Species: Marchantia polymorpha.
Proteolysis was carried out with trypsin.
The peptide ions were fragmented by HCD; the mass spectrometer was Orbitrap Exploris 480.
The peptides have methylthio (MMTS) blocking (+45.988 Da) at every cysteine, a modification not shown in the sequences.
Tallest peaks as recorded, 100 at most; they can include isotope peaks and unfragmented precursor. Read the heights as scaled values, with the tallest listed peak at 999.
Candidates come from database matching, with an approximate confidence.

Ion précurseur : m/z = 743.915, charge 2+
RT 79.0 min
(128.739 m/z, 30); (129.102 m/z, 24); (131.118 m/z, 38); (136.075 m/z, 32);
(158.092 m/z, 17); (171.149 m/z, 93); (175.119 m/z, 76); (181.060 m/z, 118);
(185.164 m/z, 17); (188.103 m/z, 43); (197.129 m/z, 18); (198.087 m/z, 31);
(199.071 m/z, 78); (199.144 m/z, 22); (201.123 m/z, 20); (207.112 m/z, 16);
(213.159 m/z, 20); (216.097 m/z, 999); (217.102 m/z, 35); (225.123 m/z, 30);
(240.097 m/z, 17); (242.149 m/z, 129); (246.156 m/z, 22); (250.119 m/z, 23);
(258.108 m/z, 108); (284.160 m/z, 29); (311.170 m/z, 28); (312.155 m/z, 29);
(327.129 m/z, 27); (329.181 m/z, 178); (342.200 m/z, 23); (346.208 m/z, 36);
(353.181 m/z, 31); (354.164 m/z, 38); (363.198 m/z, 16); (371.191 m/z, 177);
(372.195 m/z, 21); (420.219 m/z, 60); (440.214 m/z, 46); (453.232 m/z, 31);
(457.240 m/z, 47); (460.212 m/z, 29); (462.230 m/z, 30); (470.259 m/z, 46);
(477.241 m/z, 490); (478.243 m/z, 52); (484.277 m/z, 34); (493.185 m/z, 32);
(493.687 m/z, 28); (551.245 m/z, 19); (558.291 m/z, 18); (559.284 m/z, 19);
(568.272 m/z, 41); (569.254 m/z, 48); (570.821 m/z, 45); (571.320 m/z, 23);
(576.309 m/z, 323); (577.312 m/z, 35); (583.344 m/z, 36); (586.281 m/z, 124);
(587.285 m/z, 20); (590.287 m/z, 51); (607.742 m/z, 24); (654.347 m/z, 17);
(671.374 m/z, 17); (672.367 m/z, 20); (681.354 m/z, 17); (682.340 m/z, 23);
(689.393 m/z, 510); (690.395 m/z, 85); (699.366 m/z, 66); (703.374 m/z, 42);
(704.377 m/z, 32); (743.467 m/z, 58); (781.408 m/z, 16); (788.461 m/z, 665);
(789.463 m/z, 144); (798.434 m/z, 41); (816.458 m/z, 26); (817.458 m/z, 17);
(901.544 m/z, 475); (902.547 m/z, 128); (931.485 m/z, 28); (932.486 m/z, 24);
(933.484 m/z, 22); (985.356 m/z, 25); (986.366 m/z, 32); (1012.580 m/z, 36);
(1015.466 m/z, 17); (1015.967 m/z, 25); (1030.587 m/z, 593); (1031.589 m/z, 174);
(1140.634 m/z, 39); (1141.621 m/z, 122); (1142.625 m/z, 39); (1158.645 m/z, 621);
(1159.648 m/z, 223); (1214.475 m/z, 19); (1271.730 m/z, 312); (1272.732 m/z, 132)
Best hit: SQIQEIVLVGGSTR
Confidence in the match: 99%
Mods: none; Chemical formula: C63H111N19O22; Calculated mass: 1485.8151 Da; Matched intensity: 87%; From protein: Uncharacterized protein (AXG93_4324s1140, A0A176VZV9); Protein positions: 355-368
Peak assignments:
  158.09 y1-NH3
  175.12 y1
  185.16 internal-IV-CO
  188.10 a2
  198.09 b2-H2O
  199.07 b2-NH3
  213.16 internal-IV
  216.10 b2
  217.10 b2 M+1
  240.10 internal-QE-H2O
  242.15 internal-QI
  258.11 internal-QE
  311.17 b3-H2O
  312.16 b3-NH3
  329.18 b3
  342.20 internal-EIV
  353.18 internal-IQE-H2O
  363.20 y3
  371.19 internal-IQE
  372.20 internal-IQE M+1
  420.22 y4
  440.21 b4-NH3
  457.24 b4
  460.21 y5-NH3
  470.26 internal-QEIV
  477.24 y5
  478.24 y5 M+1
  484.28 internal-IQEI
  558.29 a5
  559.28 y6-NH3
  568.27 b5-H2O
  569.25 b5-NH3
  570.82 y11-H2O++
  571.32 y11-H2O++ M+1
  576.31 y6
  577.31 y6 M+1
  586.28 b5
  587.29 b5 M+1
  671.37 a6
  672.37 y7-NH3
  681.35 b6-H2O
  682.34 b6-NH3
  689.39 y7
  690.40 y7 M+1
  699.37 b6
  781.41 b7-NH3
  788.46 y8
  789.46 y8 M+1
  798.43 b7
  901.54 y9
  902.55 y9 M+1
  1012.58 y10-H2O
  1030.59 y10
  1031.59 y10 M+1
  1140.63 y11-H2O
  1141.62 y11-NH3
  1142.63 y11-NH3 M+1
  1158.65 y11
  1159.65 y11 M+1
  1271.73 y12
  1272.73 y12 M+1